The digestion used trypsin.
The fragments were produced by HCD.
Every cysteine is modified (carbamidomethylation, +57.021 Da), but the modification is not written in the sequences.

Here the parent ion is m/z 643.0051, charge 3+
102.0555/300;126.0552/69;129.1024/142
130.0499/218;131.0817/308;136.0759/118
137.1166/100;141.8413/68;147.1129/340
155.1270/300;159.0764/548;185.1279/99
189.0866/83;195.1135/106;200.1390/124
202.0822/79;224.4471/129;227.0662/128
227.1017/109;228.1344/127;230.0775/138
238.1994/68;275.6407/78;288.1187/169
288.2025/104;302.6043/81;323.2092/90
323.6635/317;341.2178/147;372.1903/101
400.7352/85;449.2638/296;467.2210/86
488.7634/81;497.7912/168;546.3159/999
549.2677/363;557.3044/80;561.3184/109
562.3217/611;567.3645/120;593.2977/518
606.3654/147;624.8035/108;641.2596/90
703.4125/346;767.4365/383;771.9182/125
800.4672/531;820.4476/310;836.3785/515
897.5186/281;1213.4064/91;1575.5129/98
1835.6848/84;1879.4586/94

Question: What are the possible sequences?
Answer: SAEPPPEQPPPPPPPAPPK
Match confidence: confident
Other possibilities: nothing close

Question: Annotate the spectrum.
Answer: y1 at 147.1129; y3 at 341.2178; y6 at 606.3654; y7 at 703.4125; y8 at 800.4672; y8^2 at 400.7352; y9 at 897.5186; y9^2 at 449.2638; y10^2 at 497.7912; y11^2 at 546.3159; y15^2 at 771.9182; y16^2 at 820.4476; b2 at 159.0764; b3 at 288.1187; b8 at 836.3785; y1-18 at 129.1024; y3-18 at 323.2092; a2 at 131.0817; PP internal at 195.1135; EP internal at 227.1017; PPPEQ internal at 549.2677; PPPPPA internal at 557.3044; Imm-E at 102.0555

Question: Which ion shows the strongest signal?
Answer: m/z: 546.3159 | Ion: y11^2 | Description: the last 11 residues (PPPPPPPAPPK), charge 2+

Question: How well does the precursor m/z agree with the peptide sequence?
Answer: Calculated m/z: 643.0035; error: +2.5 ppm.

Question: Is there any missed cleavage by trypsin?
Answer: The peptide contains none.

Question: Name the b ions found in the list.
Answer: b2, b3 and b8.